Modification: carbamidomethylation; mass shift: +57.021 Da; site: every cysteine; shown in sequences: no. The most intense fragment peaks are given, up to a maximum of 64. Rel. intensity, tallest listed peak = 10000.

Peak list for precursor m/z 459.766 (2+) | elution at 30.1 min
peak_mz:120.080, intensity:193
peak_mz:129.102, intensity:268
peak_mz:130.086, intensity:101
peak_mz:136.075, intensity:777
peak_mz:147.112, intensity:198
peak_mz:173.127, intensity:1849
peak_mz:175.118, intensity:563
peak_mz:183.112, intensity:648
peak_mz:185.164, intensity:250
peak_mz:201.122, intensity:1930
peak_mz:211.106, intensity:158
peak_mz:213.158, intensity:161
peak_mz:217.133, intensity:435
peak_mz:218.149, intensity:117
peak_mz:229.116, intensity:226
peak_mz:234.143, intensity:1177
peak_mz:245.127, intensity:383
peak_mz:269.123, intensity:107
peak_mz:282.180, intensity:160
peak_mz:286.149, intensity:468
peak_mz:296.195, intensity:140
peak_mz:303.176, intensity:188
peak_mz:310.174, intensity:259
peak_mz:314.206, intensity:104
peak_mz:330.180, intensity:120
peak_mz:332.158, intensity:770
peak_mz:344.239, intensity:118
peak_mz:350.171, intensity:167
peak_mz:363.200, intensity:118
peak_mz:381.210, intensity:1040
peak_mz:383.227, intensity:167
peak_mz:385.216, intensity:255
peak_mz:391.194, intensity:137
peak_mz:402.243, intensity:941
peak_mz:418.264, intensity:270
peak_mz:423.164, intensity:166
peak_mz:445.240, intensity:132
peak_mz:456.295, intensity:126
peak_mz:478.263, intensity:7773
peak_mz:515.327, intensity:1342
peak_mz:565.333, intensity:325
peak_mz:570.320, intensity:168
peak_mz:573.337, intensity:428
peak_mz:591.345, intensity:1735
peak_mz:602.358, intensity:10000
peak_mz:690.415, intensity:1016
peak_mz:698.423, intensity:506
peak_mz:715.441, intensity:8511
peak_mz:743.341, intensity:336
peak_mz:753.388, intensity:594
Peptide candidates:
- EVVLPFSK, 99%
PTMs: none | Chemical formula: C44H71N9O12
Matched peaks:
F immonium: 120.080
y_1-H2O: 129.102
y_1-NH3: 130.086
y_1: 147.112
a_2: 201.122
b_2-H2O: 211.106
b_2: 229.116
y_2: 234.143
b_3-H2O: 310.174
internal-PFS: 332.158
y_3-H2O: 363.200
y_3: 381.210
internal-LPFS: 445.240
y_4: 478.263
y_5-H2O: 573.337
y_5: 591.345
y_6: 690.415

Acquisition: The sample was obtained from Polytomella sp. SAG 198.80. Recorded for this sample: strain: SAG 198.80; material: cells; medium: HAP medium with acetate (1 gC/L); time: exponential growth phase. The digestion used trypsin. The instrument was Q Exactive HF.